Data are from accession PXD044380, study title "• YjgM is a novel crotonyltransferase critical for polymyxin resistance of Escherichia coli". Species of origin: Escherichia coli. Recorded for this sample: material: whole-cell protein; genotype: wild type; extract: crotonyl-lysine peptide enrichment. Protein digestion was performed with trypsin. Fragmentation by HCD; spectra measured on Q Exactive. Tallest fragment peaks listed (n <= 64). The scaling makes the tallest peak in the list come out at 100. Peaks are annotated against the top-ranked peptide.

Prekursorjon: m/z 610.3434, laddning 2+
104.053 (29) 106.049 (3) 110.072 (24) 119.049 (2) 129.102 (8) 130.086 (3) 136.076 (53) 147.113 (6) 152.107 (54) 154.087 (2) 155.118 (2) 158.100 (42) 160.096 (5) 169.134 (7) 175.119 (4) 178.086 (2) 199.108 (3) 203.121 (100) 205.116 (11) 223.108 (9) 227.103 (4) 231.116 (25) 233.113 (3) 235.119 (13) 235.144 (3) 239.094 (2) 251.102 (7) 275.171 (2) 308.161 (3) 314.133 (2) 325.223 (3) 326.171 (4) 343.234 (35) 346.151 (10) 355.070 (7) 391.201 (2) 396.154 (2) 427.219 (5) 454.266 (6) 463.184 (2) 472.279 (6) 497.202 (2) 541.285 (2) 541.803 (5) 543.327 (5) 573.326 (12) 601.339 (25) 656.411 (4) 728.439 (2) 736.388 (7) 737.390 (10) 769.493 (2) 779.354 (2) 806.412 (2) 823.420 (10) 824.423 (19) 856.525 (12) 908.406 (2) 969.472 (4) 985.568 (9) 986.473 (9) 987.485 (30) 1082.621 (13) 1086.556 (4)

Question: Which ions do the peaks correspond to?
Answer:
m/z 175.119: y1
m/z 543.327: y4
m/z 656.411: y5
m/z 769.493: y6
m/z 856.525: y7
m/z 985.568: y8
m/z 1082.621: y9
m/z 235.119: b2
m/z 346.151: b3-H2O
m/z 601.339: precursor-H2O(2+)
m/z 110.072: H immonium

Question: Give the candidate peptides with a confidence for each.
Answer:
1) HPESLLAK[Crotonyl]TR: 99%

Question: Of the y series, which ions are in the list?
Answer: y1, y4, y5, y6, y7, y8 and y9.